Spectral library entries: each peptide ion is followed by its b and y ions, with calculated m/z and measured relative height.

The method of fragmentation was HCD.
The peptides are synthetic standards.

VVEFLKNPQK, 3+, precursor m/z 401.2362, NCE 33
147.113	999	y(1)
199.144	160	b(2)
275.171	90	y(2)
307.685	70	y(5)(2+)
364.227	80	y(6)(2+)
372.224	919	y(3)
437.761	210	y(7)(2+)
486.267	410	y(4)
502.282	190	y(8)(2+)
614.362	619	y(5)
727.446	340	y(6)
830.477	70	b(7)
874.515	340	y(7)
1003.557	70	y(8)

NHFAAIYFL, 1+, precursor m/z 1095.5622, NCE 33
252.109	869	b(2)
279.170	20	y(2)
399.178	679	b(3)
470.215	579	b(4)
541.252	999	b(5)
654.336	430	b(6)
817.399	150	b(7)
964.468	40	b(8)

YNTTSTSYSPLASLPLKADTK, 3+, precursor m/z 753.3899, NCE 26
147.113	87	y(1)
248.160	348	y(2)
278.114	565	b(2)
379.161	174	b(3)
627.377	348	y(12)(2+)
670.893	304	y(13)(2+)
752.424	174	y(14)(2+)
772.456	565	y(7)
795.940	304	y(15)(2+)
846.464	565	y(16)(2+)
889.980	956	y(17)(2+)
940.504	869	y(18)(2+)
972.572	217	y(9)
991.028	999	y(19)(2+)
1043.609	217	y(10)
1048.050	174	y(20)(2+)
1253.746	217	y(12)
1340.778	87	y(13)

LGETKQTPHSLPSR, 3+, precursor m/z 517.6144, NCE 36
171.113	270	b(2)
175.119	190	y(1)
262.151	20	y(2)
300.155	100	b(3)
348.693	210	y(6)(2+)
359.204	599	y(3)
379.706	10	b(7)(2+)
397.219	220	y(7)(2+)
401.203	50	b(4)
447.743	40	y(8)(2+)
472.288	240	y(4)
496.762	50	b(9)(2+)
511.773	90	y(9)(2+)
529.298	20	b(5)
540.278	50	b(10)(2+)
559.320	989	y(5)
575.820	210	y(10)(2+)
626.344	230	y(11)(2+)
690.865	30	y(12)(2+)
696.379	300	y(6)
719.376	230	y(13)(2+)
758.404	90	b(7)
793.432	999	y(7)
894.479	450	y(8)
1022.538	320	y(9)
1079.548	20	b(10)
1150.633	20	y(10)

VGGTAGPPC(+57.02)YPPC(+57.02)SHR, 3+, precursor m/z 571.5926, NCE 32
157.097	140	b(2)
175.119	130	y(1)
214.119	70	b(3)
312.178	20	y(2)
315.166	50	b(4)
328.650	70	y(5)(2+)
377.177	420	y(6)(2+)
386.203	30	b(5)
399.210	40	y(3)
443.225	50	b(6)
540.278	40	b(7)
559.241	40	y(4)
587.250	100	y(9)(2+)
635.776	719	y(10)(2+)
656.293	370	y(5)
664.287	180	y(11)(2+)
699.806	80	y(12)(2+)
753.346	999	y(6)
778.840	30	y(14)(2+)
797.361	70	b(9)
807.351	130	y(15)(2+)
916.409	160	y(7)
960.424	30	b(10)
1076.440	50	y(8)
1173.493	210	y(9)
1270.546	40	y(10)
1327.567	30	y(11)